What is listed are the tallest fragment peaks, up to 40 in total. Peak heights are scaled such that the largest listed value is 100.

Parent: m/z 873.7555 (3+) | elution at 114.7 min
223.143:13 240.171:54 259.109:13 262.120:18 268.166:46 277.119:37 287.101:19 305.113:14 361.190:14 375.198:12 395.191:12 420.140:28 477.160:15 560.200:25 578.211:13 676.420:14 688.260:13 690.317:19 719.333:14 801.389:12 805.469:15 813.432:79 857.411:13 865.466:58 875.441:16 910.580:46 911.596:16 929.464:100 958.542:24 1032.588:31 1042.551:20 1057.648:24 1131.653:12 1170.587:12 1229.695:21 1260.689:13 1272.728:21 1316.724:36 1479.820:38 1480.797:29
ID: FQGSC[+57.0215]SSC[+57.0215]WAFAVVGAVEGALFLR
Probability correct: 60%
Other possibilities: anything else (40%)
Neutral mass: 2618.245 Da
Interpreted peaks:
223.143 13 none
240.171 54 none
259.109 13 b2-NH3
262.120 18 none
268.166 46 none
277.119 37 none
287.101 19 none
305.113 14 none
361.190 14 none
375.198 12 none
395.191 12 none
420.140 28 none
477.160 15 none
560.200 25 none
578.211 13 none
676.420 14 y6
688.260 13 none
690.317 19 none
719.333 14 none
801.389 12 none
805.469 15 y7
813.432 79 none
857.411 13 none
865.466 58 none
875.441 16 none
910.580 46 none
911.596 16 none
929.464 100 none
958.542 24 y9-NH3
1032.588 31 y10
1042.551 20 none
1057.648 24 none
1131.653 12 y11
1170.587 12 none
1229.695 21 none
1260.689 13 none
1272.728 21 none
1316.724 36 none
1479.820 38 none
1480.797 29 none

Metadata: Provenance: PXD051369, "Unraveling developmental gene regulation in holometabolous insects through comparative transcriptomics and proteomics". The sample was taken from Bombyx mori. Recorded for this sample: material: whole animal; time: pupa, day 3 post-pupation; stage: pupa. Digest: trypsin. Acquisition details: instrument Orbitrap Exploris 480, fragmentation HCD.